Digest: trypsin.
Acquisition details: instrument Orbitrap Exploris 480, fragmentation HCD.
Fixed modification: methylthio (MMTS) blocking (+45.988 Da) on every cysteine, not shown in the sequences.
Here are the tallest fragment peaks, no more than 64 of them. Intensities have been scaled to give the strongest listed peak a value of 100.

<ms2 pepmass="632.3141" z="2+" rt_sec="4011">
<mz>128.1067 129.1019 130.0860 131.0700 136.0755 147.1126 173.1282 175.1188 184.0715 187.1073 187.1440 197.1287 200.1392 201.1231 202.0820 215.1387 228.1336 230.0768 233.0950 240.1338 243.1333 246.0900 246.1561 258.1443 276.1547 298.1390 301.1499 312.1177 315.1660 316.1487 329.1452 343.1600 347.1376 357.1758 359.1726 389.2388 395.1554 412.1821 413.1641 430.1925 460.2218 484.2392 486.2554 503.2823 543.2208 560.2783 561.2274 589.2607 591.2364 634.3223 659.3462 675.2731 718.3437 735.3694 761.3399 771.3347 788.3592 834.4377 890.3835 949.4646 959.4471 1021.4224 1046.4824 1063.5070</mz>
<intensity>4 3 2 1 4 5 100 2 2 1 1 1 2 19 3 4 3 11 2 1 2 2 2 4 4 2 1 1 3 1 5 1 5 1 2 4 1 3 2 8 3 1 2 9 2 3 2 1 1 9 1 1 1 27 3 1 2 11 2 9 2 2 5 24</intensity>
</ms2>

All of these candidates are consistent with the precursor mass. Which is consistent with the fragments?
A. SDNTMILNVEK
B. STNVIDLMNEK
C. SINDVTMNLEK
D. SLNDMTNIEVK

Select C (SINDVTMNLEK).

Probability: 99%
Interpreted peaks: 173.1282 = a2+ | 735.3694 = y6+ | 1063.5070 = y9+ | 201.1231 = b2+ | 834.4377 = y7+ | 230.0768 = int. ND | 503.2823 = y4+ | 634.3223 = y5+ | 949.4646 = y8+ | 430.1925 = b4+ | 329.1452 = int. NDV | 347.1376 = int. TMN | 1046.4824 = y9-NH3+ | 147.1126 = y1+ | 389.2388 = y3+ | 215.1387 = int. LE-CO | 276.1547 = y2+ | 258.1443 = y2-H2O+ | 228.1336 = int. IN | 129.1019 = y1-H2O+ | 460.2218 = int. TMNL | 412.1821 = b4-H2O+ | 202.0820 = int. ND-CO | 315.1660 = b3+ | 130.0860 = y1-NH3+ | 243.1333 = int. LE | 246.0900 = int. MN | 233.0950 = int. TM | 486.2554 = y4-NH3+ | 413.1641 = b4-NH3+ | 200.1392 = int. IN-CO | 359.1726 = int. MNL | 298.1390 = b3-NH3+ | 343.1600 = int. IND | 718.3437 = y6-NH3+ | 357.1758 = int. NLE | 316.1487 = int. DVT